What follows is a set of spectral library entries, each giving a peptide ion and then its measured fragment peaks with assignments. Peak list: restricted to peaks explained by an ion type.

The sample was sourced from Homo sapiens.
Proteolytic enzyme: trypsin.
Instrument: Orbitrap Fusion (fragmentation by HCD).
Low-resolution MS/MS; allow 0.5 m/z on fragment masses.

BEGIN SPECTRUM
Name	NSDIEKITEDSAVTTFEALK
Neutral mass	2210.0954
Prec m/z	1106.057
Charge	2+
129.19 : 999 [y1-H2O]
317.13 : 949 [b3]
800.43 : 906 [b7]
430.25 : 803 [b4]
1411.81 : 790 [y13]
827.09 : 772 [y15(2+)]
1412.73 : 682 [y13 isotope]
1524.74 : 624 [y14]
783.42 : 607 [b7-NH3]
202.07 : 606 [b2]
1181.60 : 572 [y11]
1310.66 : 547 [y12]
687.35 : 514 [b6]
1402.57 : 457 [b13]
147.15 : 453 [y1]
402.22 : 441 [a4]
559.32 : 438 [b5]
END SPECTRUM
Assignment confidence: secure, 99%